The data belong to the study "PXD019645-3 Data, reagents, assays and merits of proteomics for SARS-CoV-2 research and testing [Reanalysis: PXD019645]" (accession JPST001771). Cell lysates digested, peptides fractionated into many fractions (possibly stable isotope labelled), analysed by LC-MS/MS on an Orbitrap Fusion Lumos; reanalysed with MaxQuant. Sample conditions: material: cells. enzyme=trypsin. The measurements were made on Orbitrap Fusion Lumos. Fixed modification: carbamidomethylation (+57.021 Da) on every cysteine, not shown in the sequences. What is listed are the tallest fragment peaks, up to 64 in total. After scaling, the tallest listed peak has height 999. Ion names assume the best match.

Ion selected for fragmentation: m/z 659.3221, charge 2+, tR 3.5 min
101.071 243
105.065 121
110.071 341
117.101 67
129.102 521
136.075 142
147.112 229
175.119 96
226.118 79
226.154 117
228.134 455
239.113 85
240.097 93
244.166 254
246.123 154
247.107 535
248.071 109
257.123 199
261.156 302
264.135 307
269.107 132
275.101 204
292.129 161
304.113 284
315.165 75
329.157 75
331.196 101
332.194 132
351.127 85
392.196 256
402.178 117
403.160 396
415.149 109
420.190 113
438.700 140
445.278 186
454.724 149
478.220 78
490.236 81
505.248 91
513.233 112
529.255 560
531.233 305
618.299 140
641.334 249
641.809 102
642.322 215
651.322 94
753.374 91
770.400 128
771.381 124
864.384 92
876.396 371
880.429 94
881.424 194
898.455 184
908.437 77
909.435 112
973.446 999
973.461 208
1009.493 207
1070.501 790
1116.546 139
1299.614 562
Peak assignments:
ion	m/z
y1+ +K	147.112
y2+ +N	261.156
y3+ +M	392.196
y4+ +H	529.255
y6+ +QI	770.400
y7+ +Q	898.455
b2+ +QY	292.129
b3+ +Q	420.190
y1-H2O+	129.102
y6-NH3+	753.374
y7-NH3+	881.424
y8-NH3+	1009.493
y8-NH3++	505.248
b2-NH3+	275.101
b3-H2O+	402.178
b3-NH3+	403.160
b6-H2O+	771.381
b7-H2O+	908.437
b7-H2O++	454.724
a1+	101.071
a2+	264.135
imm(H)	110.071
imm(Y)	136.075
Leading candidate: QYQQQIHMNK
Reliability: confident, 99%
Mods: none | Calculated monoisotopic mass: 1316.6296 Da | Error: +0.1 ppm | Matched intensity: 38% | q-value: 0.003 | Measured neutral mass: 1316.630 Da